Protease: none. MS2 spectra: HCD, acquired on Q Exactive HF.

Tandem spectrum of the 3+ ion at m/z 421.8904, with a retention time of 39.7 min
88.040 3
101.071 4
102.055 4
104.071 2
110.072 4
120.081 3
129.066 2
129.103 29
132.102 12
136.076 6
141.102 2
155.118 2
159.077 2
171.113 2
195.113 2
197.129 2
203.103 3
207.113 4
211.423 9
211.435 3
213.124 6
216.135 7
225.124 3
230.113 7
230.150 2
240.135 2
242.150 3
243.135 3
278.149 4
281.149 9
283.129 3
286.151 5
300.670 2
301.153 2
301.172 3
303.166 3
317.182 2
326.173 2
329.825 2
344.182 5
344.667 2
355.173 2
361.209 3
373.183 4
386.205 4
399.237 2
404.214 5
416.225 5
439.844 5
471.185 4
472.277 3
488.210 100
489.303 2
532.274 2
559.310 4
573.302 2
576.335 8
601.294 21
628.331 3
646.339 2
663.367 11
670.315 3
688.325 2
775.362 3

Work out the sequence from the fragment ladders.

Precursor at m/z 421.8904 and 3+, hence neutral mass 1262.649 Da.

y ladder, read from the C-terminal end, beginning with water plus a proton (19.018):
y1 132.102: +113.084 = L/I
y3 361.209: +229.107 = a gap that fits Q + T (order open)
y4 489.303: +128.094 = K
y5 576.335: +87.032 = S
y6 663.367: +87.032 = S
From the last y ion to the intact peptide (MH+): 600.29 = a gap (residues unknown)

b fragments, read from the N-terminus, starting with one proton (1.007):
b2 286.151: +285.144 = a gap that fits E + R, or V + W (order open)
b3 373.183: +87.032 = S
b4 488.210: +115.027 = D
b5 601.294: +113.084 = L/I
b6 688.325: +87.031 = S
b7 775.362: +87.037 = S

Result: (285.144 Da)SDLSSK(229.107 Da)L, incomplete where a mass is shown. I and L are not distinguished.

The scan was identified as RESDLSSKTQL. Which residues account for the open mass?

Gap 285.144 -> RE (285.144)
Gap 229.107 -> TQ (229.106)
Whole peptide: calculated 1262.647 Da, measured 1262.649.

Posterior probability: 99%
Assigned peaks:
b4: 488.210
b5: 601.294
y1: 132.102
y6: 663.367
y5: 576.335
internal-TQ: 230.113
internal-SK: 216.135
b2: 286.151
y3-NH3: 344.182
internal-SSKT: 404.214
b4-NH3: 471.185
b3: 373.183
y5-NH3: 559.310
imm(E): 102.055
imm(Q): 101.071
y2-NH3: 243.135
y4-NH3: 472.277
internal-SSK: 303.166
b7: 775.362
y3: 361.209
y2-H2O: 242.150
b6-H2O: 670.315
imm(D): 88.040
y4: 489.303
internal-KT: 230.150
b6: 688.325
y6-NH3: 646.339
b5++: 301.153
a5: 573.302
b6++: 344.667
internal-SKT: 317.182
b3-H2O: 355.173